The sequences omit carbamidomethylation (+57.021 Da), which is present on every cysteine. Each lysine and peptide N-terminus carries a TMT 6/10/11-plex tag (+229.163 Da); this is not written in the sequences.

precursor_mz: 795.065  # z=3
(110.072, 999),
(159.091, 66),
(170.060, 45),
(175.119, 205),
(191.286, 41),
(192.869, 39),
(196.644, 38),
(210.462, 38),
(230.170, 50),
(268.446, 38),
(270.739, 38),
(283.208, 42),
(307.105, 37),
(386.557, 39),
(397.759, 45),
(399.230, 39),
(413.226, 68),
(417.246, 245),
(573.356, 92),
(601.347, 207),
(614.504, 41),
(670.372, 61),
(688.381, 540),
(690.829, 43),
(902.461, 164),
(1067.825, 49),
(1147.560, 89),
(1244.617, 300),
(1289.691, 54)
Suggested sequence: GGSGLSHAGWPGSTPSVSDLER
Probability: 0.90
Other possibilities: -
Share of listed intensity explained: 83%
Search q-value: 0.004
Species: Homo sapiens
Precursor neutral mass: 2382.173 Da
Residues the ladder does not order: G1-L5, A8-W10, G12-T14, P15-D19, L20-E21
Interpreted peaks: 110.07 = imm H | 688.38 = b6 | 1244.62 = y12 | 417.25 = y3 | 601.35 = b5 | 175.12 = y1 | 902.46 = y8 | 573.36 = a5 | 1147.56 = y11 | 413.23 = b7++ | 159.09 = imm W | 670.37 = b6-H2O | 230.17 = cleaved tag | 399.23 = y3-H2O

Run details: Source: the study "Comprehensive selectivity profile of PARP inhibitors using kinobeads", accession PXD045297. Origin (species): Homo sapiens. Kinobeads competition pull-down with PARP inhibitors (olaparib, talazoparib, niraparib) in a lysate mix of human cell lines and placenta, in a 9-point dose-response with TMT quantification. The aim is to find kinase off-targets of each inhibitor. Recorded for this sample: material: lysate mix of HEK293, K-562, HepG2 cells and placenta; method: kinobeads pull-down, TMT labelled. Protein digestion was performed with trypsin.